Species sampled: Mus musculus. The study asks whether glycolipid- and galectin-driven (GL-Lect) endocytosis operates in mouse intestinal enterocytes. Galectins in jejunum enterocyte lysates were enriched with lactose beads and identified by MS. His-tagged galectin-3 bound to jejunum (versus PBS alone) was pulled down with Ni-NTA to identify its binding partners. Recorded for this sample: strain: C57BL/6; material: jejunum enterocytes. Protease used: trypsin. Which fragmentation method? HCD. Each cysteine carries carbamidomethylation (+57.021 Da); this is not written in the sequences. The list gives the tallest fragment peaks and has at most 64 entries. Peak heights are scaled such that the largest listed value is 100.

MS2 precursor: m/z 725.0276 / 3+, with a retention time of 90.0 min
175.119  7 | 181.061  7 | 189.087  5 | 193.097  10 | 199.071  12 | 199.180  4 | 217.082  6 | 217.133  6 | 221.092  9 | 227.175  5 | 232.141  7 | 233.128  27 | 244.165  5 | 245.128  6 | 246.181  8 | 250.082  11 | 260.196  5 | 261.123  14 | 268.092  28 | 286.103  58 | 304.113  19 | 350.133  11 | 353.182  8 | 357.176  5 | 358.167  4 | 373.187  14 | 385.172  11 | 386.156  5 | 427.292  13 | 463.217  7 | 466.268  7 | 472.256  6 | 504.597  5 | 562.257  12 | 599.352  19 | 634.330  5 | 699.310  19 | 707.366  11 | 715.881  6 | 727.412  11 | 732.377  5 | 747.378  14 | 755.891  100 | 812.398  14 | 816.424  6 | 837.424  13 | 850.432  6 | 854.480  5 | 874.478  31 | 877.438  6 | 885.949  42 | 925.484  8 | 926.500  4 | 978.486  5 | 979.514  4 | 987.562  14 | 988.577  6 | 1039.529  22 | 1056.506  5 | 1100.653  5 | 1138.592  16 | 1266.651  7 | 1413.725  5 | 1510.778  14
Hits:
1. [Acetyl]-SSSVPYPFQVNLLHNSEGR	high
Modifications: acetylation on the N-terminus
Formula: C96H145N27O31
Mass error: +0.5 ppm
Cleavages seen: 15 of 18
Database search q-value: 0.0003
Protein: Rho guanine nucleotide exchange factor 16 (Arhgef16, Q3U5C8)
Order taken from the database: S1-S2, N15-E17
Fragment matches: 175.119: y1 | 189.087: a2 | 199.071: b2-H2O | 199.180: int(LL-CO) | 217.082: b2 | 217.133: int(PF-CO) | 227.175: int(LL) | 232.141: y2 | 233.128: int(PY-CO) | 245.128: int(PF) | 261.123: int(PY) | 286.103: b3-H2O | 304.113: b3 | 373.187: int(PFQ) | 385.172: b4-H2O | 472.256: int(PFQV) | 562.257: y5 | 699.310: y6 | 707.366: y12 2+ | 747.378: y13-NH3 2+ | 755.891: y13 2+ | 812.398: y7 | 837.424: y14 2+ | 877.438: y15-NH3 2+ | 885.949: y15 2+ | 925.484: y8 | 1039.529: y9 | 1138.592: y10 | 1266.651: y11 | 1413.725: y12 | 1510.778: y13